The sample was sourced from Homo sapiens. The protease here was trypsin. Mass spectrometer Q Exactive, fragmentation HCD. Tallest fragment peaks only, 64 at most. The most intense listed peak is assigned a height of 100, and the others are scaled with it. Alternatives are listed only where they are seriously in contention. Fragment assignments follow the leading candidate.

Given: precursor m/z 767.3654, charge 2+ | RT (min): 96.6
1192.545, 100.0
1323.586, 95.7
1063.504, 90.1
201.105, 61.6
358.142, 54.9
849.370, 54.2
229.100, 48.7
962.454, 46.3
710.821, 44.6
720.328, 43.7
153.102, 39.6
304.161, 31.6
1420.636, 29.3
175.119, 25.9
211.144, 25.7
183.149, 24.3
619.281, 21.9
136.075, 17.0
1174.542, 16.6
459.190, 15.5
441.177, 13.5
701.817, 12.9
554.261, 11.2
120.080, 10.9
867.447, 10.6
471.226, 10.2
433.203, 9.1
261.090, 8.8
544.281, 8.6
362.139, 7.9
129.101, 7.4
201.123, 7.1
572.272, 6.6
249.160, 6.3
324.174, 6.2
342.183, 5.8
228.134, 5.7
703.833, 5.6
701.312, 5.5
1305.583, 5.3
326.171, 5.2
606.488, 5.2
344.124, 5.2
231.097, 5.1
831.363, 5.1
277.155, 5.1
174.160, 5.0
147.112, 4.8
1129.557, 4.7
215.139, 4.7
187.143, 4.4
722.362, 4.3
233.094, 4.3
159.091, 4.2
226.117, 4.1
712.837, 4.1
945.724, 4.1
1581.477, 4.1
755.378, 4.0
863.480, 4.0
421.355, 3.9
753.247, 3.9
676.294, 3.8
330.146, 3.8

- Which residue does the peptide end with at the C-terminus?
  R (arginine).

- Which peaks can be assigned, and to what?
  175.119 = y1 +R, 304.161 = y2 +E, 433.203 = y3 +E, 619.281 = y4 +W, 720.328 = y5 +T, 849.370 = y6 +E, 962.454 = y7 +L, 1063.504 = y8 +T, 1192.545 = y9 +E, 1323.586 = y10 +M, 1420.636 = y11 +P, 710.821 = y11^2, 211.144 = b2 +IP, 342.183 = b3 +M, 471.226 = b4 +E, 572.272 = b5 +T, 831.363 = y6-18, 1174.542 = y9-18, 1305.583 = y10-18, 701.817 = y11-18^2, 324.174 = b3-18, 554.261 = b5-18, 183.149 = a2, 544.281 = a5, 187.143 = internal-TL-28, 201.105 = internal-PM-28, 215.139 = internal-TL, 229.100 = internal-PM, 231.097 = internal-ET, 233.094 = internal-ME-28, 261.090 = internal-ME, 344.124 = internal-MET-18, 358.142 = internal-PME, 362.139 = internal-MET, 459.190 = internal-PMET, 701.312 = internal-PMETLE, 159.091 = Imm-W

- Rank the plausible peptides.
  IPMETLETWEER - 99%

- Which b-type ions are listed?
  b2, b3, b4 and b5.

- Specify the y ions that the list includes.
  y1, y2, y3, y4, y5, y6, y7, y8, y9, y10 and y11.

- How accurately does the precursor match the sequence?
  Compared with the calculated m/z (767.3663), the error amounts to -1.2 ppm.

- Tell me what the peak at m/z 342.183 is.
  The peak at m/z 342.183 is assigned to b3, which represents the first 3 residues (IPM), charge 1+.